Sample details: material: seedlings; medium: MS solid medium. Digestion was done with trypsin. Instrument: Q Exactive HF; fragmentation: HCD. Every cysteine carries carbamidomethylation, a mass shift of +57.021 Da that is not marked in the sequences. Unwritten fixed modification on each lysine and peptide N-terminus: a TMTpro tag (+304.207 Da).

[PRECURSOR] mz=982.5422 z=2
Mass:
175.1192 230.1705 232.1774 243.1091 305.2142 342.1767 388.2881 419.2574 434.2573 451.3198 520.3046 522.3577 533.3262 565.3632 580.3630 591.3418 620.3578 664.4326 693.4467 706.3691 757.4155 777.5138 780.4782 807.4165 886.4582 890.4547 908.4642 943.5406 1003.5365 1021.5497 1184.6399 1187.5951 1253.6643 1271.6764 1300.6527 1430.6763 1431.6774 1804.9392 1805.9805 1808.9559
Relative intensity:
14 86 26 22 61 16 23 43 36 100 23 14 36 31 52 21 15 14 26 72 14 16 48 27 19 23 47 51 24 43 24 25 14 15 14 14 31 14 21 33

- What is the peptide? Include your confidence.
  NTADTTIYSIEK
Assignment confidence: very high

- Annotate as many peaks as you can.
  y1 = 451.32; y2 = 580.36; y3 = 693.45; y4 = 780.48; y5 = 943.54; b1 = 419.26; b2 = 520.30; b3 = 591.34; b4 = 706.37; b5 = 807.42; b6 = 908.46; b7 = 1021.55; b6-H2O = 890.45; b7-H2O = 1003.54; cleaved tag = 305.21

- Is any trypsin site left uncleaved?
  Zero.

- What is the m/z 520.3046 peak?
  m/z: 520.3046 | Ion: b2 | Description: the first 2 residues (NT), charge 1+

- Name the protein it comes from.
  Heat shock 70 kDa protein 10, mitochondrial (HSP70-10, Q9LDZ0), residues 586 to 597 (not unique: other genes encoding it, 5).

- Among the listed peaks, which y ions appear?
  y1, y2, y3, y4 and y5.